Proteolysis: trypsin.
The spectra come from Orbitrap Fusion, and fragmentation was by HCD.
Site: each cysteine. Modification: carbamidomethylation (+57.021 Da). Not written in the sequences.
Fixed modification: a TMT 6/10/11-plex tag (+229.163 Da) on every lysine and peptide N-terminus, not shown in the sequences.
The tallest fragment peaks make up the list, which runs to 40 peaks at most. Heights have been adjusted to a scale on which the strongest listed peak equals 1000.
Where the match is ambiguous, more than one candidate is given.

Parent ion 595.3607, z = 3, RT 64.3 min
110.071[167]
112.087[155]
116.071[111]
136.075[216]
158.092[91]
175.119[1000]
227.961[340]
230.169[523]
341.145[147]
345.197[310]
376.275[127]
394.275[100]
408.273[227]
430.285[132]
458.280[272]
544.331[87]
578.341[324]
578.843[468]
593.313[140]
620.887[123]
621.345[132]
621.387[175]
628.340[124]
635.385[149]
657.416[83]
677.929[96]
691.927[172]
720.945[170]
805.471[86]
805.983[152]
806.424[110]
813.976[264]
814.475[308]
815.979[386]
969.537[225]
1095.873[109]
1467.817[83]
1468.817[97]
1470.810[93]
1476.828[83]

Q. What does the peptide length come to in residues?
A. 11 residues in total.

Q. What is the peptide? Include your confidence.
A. DIKPENILIDR
Conf.: near certain

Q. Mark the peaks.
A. y1 +R 175.12, y8 969.54, b1 +D 345.20, b2 +I 458.28, b3^2+ +K 408.27, b6^2+ +PEN 578.34, y1-NH3 158.09, a2 430.29, int PEN 341.15, immonium R-NH3 112.09, tag ion 230.17

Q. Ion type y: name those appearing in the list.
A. y1 and y8.

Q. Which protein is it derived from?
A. non-specific serine/threonine protein kinase (sti, M9PI41), residues 232 to 242.

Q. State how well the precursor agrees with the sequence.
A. With a calculated m/z of 595.3609, the error comes to -0.4 ppm.

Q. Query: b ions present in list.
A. b1, b2, b3 and b6.